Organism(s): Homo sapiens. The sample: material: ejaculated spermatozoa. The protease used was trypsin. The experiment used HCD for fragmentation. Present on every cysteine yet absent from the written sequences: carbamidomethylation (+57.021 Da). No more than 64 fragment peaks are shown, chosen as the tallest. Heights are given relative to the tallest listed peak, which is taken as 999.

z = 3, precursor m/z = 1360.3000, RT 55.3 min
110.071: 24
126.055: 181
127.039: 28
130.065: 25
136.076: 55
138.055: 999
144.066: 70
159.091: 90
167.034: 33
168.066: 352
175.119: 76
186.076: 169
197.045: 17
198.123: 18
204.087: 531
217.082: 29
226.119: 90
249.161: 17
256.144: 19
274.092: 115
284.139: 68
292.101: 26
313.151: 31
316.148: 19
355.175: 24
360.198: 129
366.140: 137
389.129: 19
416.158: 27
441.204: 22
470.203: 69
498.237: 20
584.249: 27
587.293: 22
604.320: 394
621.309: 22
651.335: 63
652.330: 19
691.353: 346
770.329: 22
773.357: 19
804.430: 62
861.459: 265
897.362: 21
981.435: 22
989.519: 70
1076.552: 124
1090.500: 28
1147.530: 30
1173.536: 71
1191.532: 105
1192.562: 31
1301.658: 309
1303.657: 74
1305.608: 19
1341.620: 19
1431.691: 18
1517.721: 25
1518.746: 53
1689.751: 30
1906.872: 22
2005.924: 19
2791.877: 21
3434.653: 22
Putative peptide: YLTLTHSCNTPWADNWLVDTGDSEPQSQGLSPFGQR picked at isotope +1 (prob. 85%)
Chemical formula: C178H261N49O60S; Calculated mass: 4076.8599 Da; Share of listed intensity explained: 44%; Bond coverage: 15 of 35; Source protein: Dipeptidase 1 (DPEP1, P16444); Location: 163-198; Observed mass: 4077.878 Da (M+1 peak)
Annotation:
110.071: 24 "H immonium"
126.055: 181 "?"
127.039: 28 "?"
130.065: 25 "?"
136.076: 55 "Y immonium"
138.055: 999 "?"
144.066: 70 "?"
159.091: 90 "W immonium"
167.034: 33 "?"
168.066: 352 "?"
175.119: 76 "y1"
186.076: 169 "?"
197.045: 17 "?"
198.123: 18 "?"
204.087: 531 "?"
217.082: 29 "?"
226.119: 90 "?"
249.161: 17 "a2"
256.144: 19 "?"
274.092: 115 "?"
284.139: 68 "?"
292.101: 26 "?"
313.151: 31 "internal NTP"
316.148: 19 "internal VDT"
355.175: 24 "internal PWA"
360.198: 129 "y3"
366.140: 137 "?"
389.129: 19 "internal DTGD"
416.158: 27 "internal DNW"
441.204: 22 "?"
470.203: 69 "internal PWAD"
498.237: 20 "?"
584.249: 27 "internal PWADN"
587.293: 22 "y5-NH3"
604.320: 394 "y5"
621.309: 22 "?"
651.335: 63 "y12++"
652.330: 19 "?"
691.353: 346 "y6"
770.329: 22 "internal PWADNW"
773.357: 19 "b13++"
804.430: 62 "y7"
861.459: 265 "y8"
897.362: 21 "?"
981.435: 22 "?"
989.519: 70 "y9"
1076.552: 124 "y10"
1090.500: 28 "b9"
1147.530: 30 "?"
1173.536: 71 "b10-H2O"
1191.532: 105 "b10"
1192.562: 31 "?"
1301.658: 309 "y12"
1303.657: 74 "?"
1305.608: 19 "y35+++"
1341.620: 19 "?"
1431.691: 18 "?"
1517.721: 25 "y14"
1518.746: 53 "?"
1689.751: 30 "y16"
1906.872: 22 "?"
2005.924: 19 "?"
2791.877: 21 "?"
3434.653: 22 "?"